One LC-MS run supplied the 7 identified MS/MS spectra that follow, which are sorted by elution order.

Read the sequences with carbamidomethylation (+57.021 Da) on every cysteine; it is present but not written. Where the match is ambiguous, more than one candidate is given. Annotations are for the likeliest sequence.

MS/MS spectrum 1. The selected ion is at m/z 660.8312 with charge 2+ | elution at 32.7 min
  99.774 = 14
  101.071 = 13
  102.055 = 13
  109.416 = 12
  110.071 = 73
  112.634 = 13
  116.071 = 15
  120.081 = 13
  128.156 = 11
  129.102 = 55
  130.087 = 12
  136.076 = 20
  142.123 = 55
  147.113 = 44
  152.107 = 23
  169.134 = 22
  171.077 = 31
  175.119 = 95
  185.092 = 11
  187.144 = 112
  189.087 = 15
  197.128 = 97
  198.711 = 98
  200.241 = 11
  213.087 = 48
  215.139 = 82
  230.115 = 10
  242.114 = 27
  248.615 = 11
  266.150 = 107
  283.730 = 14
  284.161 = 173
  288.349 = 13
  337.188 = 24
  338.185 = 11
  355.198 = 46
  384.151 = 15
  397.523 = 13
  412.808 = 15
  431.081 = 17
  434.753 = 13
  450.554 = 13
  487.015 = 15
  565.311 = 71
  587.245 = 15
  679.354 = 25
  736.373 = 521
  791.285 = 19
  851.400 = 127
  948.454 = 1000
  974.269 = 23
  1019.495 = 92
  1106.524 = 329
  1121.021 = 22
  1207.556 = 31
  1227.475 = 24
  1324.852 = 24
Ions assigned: 948.454 is y9+, 736.373 is y7+, 1106.524 is y11+, 284.161 is b3-H2O+, 851.400 is y8+, 187.144 is a2+, 197.128 is b2-H2O+, 175.119 is y1+, 1019.495 is y10+, 215.139 is b2+, 565.311 is y5+, 213.087 is internal-PD, 355.198 is b4-H2O+, 171.077 is internal-TS-H2O, 679.354 is y6+, 136.076 is immonium Y, 189.087 is internal-TS, 384.151 is internal-PDGN, 338.185 is y2+, 185.092 is internal-PD-CO
Proposed peptides:
- LTSAPDGNGGLYR - confident, 99%

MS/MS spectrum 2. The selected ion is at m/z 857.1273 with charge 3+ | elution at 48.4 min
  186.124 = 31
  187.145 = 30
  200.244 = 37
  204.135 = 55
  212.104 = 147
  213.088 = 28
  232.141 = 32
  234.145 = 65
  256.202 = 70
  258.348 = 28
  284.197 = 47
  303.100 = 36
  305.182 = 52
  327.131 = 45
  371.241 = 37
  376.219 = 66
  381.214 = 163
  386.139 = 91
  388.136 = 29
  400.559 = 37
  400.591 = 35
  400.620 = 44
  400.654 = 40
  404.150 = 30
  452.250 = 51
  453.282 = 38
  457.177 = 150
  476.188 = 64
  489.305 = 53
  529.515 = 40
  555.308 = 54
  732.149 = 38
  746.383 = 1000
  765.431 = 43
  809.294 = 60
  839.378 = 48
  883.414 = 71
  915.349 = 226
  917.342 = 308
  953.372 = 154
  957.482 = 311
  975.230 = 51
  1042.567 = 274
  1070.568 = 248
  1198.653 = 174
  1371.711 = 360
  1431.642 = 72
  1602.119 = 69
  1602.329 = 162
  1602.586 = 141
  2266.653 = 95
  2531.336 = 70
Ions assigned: 746.383 is b6+, 1371.711 is y13+, 957.482 is b8+, 1042.567 is a9+, 1070.568 is b9+, 1198.653 is b10+, 212.104 is internal-PN, 376.219 is y4+, 204.135 is y2+, 489.305 is y5+, 305.182 is y3+, 327.131 is internal-DPN, 453.282 is internal-PNIK, 371.241 is b3+, 186.124 is b3++, 187.145 is a2+, 213.088 is internal-PD
Proposed peptides:
- TIRYPDPNIKPNDTIQVDIATGK - fairly confident, 90%

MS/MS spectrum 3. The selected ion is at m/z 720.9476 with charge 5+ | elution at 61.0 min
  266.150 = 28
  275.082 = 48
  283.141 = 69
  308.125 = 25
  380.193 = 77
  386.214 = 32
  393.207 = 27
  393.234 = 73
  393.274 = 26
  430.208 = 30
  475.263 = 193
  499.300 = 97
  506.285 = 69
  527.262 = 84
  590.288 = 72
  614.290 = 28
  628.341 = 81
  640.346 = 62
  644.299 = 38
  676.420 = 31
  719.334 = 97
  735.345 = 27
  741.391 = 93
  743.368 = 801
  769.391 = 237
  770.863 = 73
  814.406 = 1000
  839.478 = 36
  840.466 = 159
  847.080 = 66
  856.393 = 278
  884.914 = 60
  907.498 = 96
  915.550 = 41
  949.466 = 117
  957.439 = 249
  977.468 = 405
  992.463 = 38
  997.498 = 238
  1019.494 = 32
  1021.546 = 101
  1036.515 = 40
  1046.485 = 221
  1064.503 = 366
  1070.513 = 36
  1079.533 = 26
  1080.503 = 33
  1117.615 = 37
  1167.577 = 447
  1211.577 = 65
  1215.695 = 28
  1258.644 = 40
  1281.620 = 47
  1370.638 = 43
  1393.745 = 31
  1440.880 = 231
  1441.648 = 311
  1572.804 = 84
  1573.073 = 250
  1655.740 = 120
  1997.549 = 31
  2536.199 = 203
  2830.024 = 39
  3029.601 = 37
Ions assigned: 814.406 is b7+, 743.368 is b6+, 1167.577 is y10+, 977.468 is b8+, 1064.503 is b9+, 1441.648 is y12+, 856.393 is y7+, 957.439 is y8+, 1046.485 is b9-H2O+, 475.263 is y4+, 1655.740 is y14+, 719.334 is y6+, 499.300 is b4+, 527.262 is internal-PPANF, 628.341 is b5+, 380.193 is internal-PPAN, 770.863 is y13++, 590.288 is y5+, 283.141 is internal-PAN, 1211.577 is y21-H2O++, 640.346 is internal-PPANFL, 884.914 is y15++, 275.082 is internal-CN, 1281.620 is y11+, 1070.513 is y9+, 386.214 is b3+, 430.208 is internal-PANF, 266.150 is internal-PPA
Proposed peptides:
- RQTIEDAYSPPANFLEIDVCNPLTHEDGKDR - confident, 99%

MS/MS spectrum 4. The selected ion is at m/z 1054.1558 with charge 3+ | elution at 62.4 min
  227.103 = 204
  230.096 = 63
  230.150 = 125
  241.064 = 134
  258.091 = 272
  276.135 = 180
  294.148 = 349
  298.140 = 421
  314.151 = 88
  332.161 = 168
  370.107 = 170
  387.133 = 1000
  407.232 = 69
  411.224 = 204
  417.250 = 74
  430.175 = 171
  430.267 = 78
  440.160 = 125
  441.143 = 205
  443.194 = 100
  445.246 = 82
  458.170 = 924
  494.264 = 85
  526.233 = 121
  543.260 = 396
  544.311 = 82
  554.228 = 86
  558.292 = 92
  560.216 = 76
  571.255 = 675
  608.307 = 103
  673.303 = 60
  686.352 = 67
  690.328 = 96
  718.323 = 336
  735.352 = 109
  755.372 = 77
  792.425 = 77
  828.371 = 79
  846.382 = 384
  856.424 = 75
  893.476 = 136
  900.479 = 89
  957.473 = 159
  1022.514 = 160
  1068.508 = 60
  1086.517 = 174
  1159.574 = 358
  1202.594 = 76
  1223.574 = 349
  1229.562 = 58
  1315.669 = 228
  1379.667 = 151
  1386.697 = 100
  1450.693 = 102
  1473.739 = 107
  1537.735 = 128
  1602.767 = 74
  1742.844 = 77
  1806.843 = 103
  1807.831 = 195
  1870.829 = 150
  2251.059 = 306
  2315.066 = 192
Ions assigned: 387.133 is b3+, 458.170 is b4+, 571.255 is b5+, 298.140 is internal-PEA, 543.260 is a5+, 846.382 is b7+, 1159.574 is y10-CH4SO+, 294.148 is y2+, 1223.574 is y10+, 718.323 is b6+, 2251.059 is y21-CH4SO+, 258.091 is b2+, 1315.669 is y12-CH4SO+, 411.224 is internal-PEAL, 227.103 is internal-PE, 1807.831 is y17-CH4SO+ iso1, 2315.066 is y21+, 276.135 is y2-H2O+, 1086.517 is y9+, 430.175 is a4+, 332.161 is internal-PSF, 1022.514 is y9-CH4SO+, 957.473 is y8+, 1379.667 is y12+, 1870.829 is y17+, 893.476 is y8-CH4SO+, 1537.735 is y14+, 230.150 is y2-CH4SO+, 440.160 is b4-H2O+, 1473.739 is y14-CH4SO+, 608.307 is y5+, 1806.843 is y17-CH4SO+, 1450.693 is y13+, 1386.697 is y13-CH4SO+, 690.328 is y12++, 558.292 is internal-PEALF, 314.151 is internal-PSF-H2O, 494.264 is y4+, 544.311 is y5-CH4SO+, 445.246 is internal-PSFL, 828.371 is b7-H2O+, 430.267 is y4-CH4SO+, 792.425 is y7-CH4SO+, 755.372 is y6+, 856.424 is y7+, 1602.767 is y15-CH4SO+, 407.232 is y3+, 686.352 is internal-PEALFQ, 230.096 is a2+, 1068.508 is y9-H2O+
Proposed peptides:
- CPEALFQPSFLGM[Oxidation]ESAGVHETTFNSIM[Oxidation]K - confident, 99%

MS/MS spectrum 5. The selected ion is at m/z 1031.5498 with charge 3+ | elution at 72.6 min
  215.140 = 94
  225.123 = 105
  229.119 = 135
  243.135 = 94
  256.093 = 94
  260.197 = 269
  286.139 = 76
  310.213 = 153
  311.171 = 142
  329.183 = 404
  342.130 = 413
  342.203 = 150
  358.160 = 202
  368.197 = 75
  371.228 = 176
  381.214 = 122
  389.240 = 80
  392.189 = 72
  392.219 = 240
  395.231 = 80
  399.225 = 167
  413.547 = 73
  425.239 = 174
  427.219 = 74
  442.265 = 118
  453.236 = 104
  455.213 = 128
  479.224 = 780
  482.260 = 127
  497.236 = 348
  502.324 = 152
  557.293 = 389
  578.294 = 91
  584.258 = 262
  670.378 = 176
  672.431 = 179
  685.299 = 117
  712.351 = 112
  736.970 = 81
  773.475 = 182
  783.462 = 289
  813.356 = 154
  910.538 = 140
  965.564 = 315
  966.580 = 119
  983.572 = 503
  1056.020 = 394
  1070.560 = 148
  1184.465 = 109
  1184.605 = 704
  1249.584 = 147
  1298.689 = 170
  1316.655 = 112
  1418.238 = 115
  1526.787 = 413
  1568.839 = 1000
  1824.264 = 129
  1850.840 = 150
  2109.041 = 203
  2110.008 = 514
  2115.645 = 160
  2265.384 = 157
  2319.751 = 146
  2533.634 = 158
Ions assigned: 1184.605 is y10+, 983.572 is b9+, 342.130 is internal-PED, 1526.787 is y13+, 329.183 is b3+, 557.293 is b5+, 965.564 is b9-H2O+, 783.462 is b7+, 260.197 is y2+, 584.258 is internal-PEDLE, 358.160 is internal-ELD, 773.475 is y7+, 672.431 is y6+, 371.228 is y3-H2O+, 670.378 is b6+, 425.239 is b4-NH3+, 502.324 is y4+, 342.203 is internal-LDL, 1070.560 is y9+, 311.171 is b3-H2O+, 910.538 is y8+, 229.119 is internal-LD, 455.213 is internal-PEDL, 442.265 is b4+, 685.299 is internal-PEDLET, 225.123 is internal-EL-H2O, 243.135 is internal-EL, 215.140 is internal-IT, 389.240 is y3+, 427.219 is internal-TVPE
Proposed peptides:
- AKELDLITVPEDLETQLNCHTGLLEIK - confident, 99%

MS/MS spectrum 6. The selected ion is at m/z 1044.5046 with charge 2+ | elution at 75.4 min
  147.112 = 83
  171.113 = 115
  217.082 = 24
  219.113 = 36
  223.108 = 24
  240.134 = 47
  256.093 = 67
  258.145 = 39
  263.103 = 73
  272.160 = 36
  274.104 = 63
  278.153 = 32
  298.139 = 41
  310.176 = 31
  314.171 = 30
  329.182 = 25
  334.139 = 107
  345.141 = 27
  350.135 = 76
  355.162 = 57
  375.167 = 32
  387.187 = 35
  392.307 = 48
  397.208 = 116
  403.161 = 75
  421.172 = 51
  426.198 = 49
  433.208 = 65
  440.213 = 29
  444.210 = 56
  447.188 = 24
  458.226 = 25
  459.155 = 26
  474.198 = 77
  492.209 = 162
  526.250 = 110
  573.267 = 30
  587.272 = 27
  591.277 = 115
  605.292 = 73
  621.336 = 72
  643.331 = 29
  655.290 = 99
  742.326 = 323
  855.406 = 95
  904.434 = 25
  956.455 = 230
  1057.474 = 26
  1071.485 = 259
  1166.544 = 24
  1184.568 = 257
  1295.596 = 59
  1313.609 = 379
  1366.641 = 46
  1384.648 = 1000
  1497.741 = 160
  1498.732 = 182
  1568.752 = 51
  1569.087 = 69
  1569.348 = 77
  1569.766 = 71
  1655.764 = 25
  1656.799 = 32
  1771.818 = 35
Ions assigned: 1384.648 is y12+, 1313.609 is y11+, 742.326 is y6+, 1071.485 is y9+, 1184.568 is y10+, 956.455 is y8+, 1497.741 is y13+, 397.208 is y3+, 171.113 is b2+, 591.277 is b6+, 526.250 is y4+, 334.139 is internal-AFD, 655.290 is y5+, 855.406 is y7+, 147.112 is y1+, 350.135 is internal-FDS, 263.103 is internal-FD, 1569.766 is y14+ iso1, 256.093 is internal-DSA-H2O, 433.208 is b4+, 274.104 is internal-DSA, 1295.596 is y11-H2O+, 421.172 is internal-AFDS, 1568.752 is y14+, 1366.641 is y12-H2O+, 219.113 is internal-AF, 272.160 is internal-SAI, 387.187 is internal-DSAI, 310.176 is y2+, 314.171 is internal-IAE, 573.267 is b6-H2O+, 904.434 is b9+, 217.082 is internal-DT
Proposed peptides:
- VAFDSAIAELDTLSEESYK - confident, 99%

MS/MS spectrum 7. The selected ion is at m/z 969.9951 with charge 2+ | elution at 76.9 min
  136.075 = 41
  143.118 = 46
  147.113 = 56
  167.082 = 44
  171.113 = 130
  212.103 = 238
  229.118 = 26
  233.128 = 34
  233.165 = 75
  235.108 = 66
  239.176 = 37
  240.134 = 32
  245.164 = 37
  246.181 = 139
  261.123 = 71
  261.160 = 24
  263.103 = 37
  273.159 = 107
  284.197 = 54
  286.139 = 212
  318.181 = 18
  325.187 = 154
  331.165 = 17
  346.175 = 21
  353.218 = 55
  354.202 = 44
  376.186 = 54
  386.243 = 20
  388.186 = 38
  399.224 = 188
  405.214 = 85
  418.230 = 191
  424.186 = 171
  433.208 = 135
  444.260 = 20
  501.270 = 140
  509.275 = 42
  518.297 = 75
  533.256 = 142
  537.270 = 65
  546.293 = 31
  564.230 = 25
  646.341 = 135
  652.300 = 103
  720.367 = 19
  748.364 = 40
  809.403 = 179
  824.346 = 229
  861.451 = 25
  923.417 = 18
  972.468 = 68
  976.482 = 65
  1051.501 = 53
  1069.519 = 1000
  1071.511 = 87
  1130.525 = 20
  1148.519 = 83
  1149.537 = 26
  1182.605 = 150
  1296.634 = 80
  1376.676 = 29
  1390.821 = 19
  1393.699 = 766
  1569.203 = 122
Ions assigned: 1069.519 is y9+, 1393.699 is y12+, 212.103 is internal-PN, 286.139 is internal-GLD, 418.230 is y4+, 399.224 is b4+, 809.403 is y7+, 424.186 is internal-PYY, 325.187 is internal-PNL, 1182.605 is y10+, 533.256 is y5+, 246.181 is y2+, 646.341 is y6+, 433.208 is internal-GLDF, 171.113 is b2+, 652.300 is internal-PYYID, 518.297 is a5+, 261.123 is internal-PY, 972.468 is y8+, 235.108 is internal-DF-CO, 537.270 is internal-LPYY, 147.113 is y1+, 284.197 is b3+, 376.186 is internal-LDF, 1051.501 is y9-H2O+, 143.118 is a2+, 136.075 is immonium Y, 748.364 is internal-PNLPYY, 263.103 is internal-DF, 233.128 is internal-PY-CO, 546.293 is b5+, 1376.676 is y12-NH3+, 229.118 is internal-LD
Proposed peptides:
- LGLDFPNLPYYIDGDVK - confident, 99%

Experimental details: organism=Schistosoma mansoni. The peptides result from digestion with trypsin.